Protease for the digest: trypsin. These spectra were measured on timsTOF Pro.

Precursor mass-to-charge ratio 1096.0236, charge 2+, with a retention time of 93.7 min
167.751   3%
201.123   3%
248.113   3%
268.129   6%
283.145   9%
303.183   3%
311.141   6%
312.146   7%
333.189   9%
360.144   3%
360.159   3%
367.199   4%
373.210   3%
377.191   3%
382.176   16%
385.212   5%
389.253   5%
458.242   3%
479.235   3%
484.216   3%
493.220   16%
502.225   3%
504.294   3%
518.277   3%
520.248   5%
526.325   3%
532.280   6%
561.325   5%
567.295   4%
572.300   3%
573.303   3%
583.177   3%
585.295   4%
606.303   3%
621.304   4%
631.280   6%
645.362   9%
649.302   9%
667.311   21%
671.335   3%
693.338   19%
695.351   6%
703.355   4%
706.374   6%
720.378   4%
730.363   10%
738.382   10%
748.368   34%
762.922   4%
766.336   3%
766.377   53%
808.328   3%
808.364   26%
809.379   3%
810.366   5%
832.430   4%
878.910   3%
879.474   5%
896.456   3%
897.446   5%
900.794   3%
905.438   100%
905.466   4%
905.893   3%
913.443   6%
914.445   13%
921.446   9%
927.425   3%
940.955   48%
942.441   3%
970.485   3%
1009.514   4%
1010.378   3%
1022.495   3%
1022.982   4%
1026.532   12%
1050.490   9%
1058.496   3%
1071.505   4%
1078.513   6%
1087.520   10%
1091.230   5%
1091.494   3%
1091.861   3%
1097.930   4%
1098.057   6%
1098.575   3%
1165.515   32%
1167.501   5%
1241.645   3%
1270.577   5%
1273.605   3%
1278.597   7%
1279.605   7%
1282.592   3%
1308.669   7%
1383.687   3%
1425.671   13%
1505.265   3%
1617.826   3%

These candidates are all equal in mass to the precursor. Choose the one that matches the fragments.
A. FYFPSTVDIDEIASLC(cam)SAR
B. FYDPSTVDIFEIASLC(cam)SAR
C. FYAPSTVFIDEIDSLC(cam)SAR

Answer C: FYAPSTVFIDEIDSLC(cam)SAR.

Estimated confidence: 0.99
Assignments: 333.189 is y3, 493.220 is y4, 606.303 is y5, 693.338 is y6, 808.364 is y7, 921.446 is y8, 1050.490 is y9, 1165.515 is y10, 1278.597 is y11, 1425.671 is y12, 905.438 is y16(2+), 940.955 is y17(2+), 1022.495 is y18(2+), 311.141 is b2, 382.176 is b3, 479.235 is b4, 667.311 is b6, 766.377 is b7, 913.443 is b8, 1026.532 is b9, 1383.687 is b12, 649.302 is b6-H2O, 748.368 is b7-H2O, 283.145 is a2, 738.382 is a7, 1087.520 is p-NH3(2+), 201.123 is internal-TV, 532.280 is internal-PSTVF, 645.362 is internal-PSTVFI, 1279.605 is y11 iso1